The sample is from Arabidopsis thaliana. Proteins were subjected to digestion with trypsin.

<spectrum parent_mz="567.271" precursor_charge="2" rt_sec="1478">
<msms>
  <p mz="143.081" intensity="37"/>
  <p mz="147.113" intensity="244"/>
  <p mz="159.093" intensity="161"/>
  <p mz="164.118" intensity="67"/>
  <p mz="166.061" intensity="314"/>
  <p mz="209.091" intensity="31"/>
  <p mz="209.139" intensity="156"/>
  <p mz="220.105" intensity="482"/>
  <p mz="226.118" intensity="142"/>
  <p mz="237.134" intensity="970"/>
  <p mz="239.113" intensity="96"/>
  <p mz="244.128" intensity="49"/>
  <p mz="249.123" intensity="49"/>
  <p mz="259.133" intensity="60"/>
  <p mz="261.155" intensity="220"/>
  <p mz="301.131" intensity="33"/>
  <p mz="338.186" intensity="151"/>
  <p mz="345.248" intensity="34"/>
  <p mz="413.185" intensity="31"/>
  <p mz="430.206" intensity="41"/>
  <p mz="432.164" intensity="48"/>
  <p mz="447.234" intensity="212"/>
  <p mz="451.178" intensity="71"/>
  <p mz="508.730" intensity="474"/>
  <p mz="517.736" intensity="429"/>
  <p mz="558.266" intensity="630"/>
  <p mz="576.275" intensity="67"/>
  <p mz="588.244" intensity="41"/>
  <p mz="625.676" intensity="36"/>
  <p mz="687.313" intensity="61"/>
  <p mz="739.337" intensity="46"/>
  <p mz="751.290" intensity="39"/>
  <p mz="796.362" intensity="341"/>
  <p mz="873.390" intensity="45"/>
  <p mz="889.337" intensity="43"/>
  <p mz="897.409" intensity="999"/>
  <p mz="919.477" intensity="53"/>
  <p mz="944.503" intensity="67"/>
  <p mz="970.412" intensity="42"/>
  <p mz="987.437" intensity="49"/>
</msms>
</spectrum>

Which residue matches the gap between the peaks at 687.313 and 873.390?
Observed difference: 186.077. Matching residue: tryptophan (W). Residue mass: 186.079.

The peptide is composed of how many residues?
The peptide is 9 residues long.

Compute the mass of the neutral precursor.
The expression (m/z − 1.00728) × 2 evaluates to 1132.527 Da.

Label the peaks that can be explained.
147.113	y1
261.155	y2
447.234	y3
576.275	y4
739.337	y5
796.362	y6
897.409	y7
517.736	y8²⁺
237.134	b2
338.186	b3
558.266	b5
687.313	b6
873.390	b7
987.437	b8
244.128	y2-NH3
430.206	y3-NH3
508.730	y8-H2O²⁺
970.412	b8-NH3
209.139	a2
239.113	HT internal
301.131	WN internal
451.178	TGYE internal
159.093	immonium W

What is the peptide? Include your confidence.
VHTGYEWNK
Confidence: confident, 99%

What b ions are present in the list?
b2, b3, b5, b6, b7 and b8.

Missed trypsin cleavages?
None were missed.

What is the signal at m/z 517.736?
The m/z 517.736 peak is y8²⁺, meaning the last 8 residues (HTGYEWNK), charge 2+.